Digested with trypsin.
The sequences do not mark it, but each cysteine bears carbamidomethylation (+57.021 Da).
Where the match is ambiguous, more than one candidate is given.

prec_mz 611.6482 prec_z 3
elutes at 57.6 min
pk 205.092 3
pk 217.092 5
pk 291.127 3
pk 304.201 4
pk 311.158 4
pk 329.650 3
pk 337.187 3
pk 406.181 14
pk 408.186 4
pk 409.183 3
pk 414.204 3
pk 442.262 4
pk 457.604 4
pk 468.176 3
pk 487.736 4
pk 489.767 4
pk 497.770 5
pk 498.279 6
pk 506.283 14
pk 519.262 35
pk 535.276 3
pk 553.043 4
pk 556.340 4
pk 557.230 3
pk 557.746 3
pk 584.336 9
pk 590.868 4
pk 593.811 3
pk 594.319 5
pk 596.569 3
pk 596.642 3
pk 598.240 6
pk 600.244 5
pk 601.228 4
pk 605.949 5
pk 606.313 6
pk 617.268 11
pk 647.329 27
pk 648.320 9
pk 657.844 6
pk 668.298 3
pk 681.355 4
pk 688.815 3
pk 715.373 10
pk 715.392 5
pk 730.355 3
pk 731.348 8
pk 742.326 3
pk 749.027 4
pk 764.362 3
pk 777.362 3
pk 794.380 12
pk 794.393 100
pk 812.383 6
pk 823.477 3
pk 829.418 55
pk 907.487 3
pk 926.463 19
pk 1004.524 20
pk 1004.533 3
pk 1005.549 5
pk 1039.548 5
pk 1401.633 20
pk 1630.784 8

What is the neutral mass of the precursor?
1831.923 Da, which is the difference m/z − 1.00728 multiplied by 3.

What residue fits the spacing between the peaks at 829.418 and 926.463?
The gap is 97.045, which matches proline (P), residue mass 97.053.

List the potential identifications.
VLKDAGMNPIFQLACR
Confidence: 0.99

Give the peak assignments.
406.181 y3; 519.262 y4; 556.340 a6; 584.336 b6; 593.811 b11^2+; 647.329 y5; 657.844 b12^2+; 715.373 b7; 777.362 y6-NH3; 794.393 y6; 812.383 b8-NH3; 829.418 b8; 907.487 y7; 926.463 b9; 1004.533 y8; 1039.548 b10

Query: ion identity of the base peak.
m/z 794.393 is labelled y6, which refers to the last 6 residues (FQLACR), charge 1+.

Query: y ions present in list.
y3, y4, y5, y6, y7 and y8.